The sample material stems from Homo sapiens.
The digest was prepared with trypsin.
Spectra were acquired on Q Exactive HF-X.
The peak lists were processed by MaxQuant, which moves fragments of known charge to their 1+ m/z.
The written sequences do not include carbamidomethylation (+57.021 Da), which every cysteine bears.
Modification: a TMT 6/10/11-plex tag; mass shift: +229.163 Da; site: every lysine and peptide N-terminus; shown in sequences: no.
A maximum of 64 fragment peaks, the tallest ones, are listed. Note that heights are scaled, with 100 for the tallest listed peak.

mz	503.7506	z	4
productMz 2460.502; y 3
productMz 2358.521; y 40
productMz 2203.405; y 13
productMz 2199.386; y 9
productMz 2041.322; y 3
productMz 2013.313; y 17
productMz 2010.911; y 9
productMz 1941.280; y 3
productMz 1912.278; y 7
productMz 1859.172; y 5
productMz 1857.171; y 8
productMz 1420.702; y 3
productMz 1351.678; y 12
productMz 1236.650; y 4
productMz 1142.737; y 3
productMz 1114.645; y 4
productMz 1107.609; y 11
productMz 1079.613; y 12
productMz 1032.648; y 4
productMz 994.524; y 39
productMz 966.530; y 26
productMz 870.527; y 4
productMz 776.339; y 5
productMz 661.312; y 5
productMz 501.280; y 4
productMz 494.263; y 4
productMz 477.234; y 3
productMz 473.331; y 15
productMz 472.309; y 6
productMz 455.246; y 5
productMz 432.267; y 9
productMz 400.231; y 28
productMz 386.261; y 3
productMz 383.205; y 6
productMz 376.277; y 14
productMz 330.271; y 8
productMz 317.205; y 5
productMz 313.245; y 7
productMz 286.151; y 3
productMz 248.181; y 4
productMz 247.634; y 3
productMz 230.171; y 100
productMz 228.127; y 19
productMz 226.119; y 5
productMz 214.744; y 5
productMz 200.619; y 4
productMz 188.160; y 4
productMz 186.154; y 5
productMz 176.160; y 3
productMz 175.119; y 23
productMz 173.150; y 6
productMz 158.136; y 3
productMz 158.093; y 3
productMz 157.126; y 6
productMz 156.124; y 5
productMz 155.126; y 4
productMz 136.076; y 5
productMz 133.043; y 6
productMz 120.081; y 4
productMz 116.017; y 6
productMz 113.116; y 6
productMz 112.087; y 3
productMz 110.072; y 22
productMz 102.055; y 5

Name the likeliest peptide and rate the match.
SCCKLEDCTPQR
Confidence in the match: secure, 99%
Competing matches: none

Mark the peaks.
cleaved tag at 230.17, b4 at 994.52, y3 at 400.23, a4 at 966.53, y1 at 175.12, a5 at 1079.61, b7 at 1351.68, b5 at 1107.61, Imm-C(cam) at 133.04, y3-NH3 at 383.21, b1 at 317.21, Imm-E at 102.06, y6 at 776.34, y5 at 661.31, b6 at 1236.65, y4 at 501.28, y3^2+ at 200.62, y1-NH3 at 158.09, Imm-R-NH3 at 112.09, y2-NH3 at 286.15, b2 at 477.23

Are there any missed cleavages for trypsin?
1 (after K4).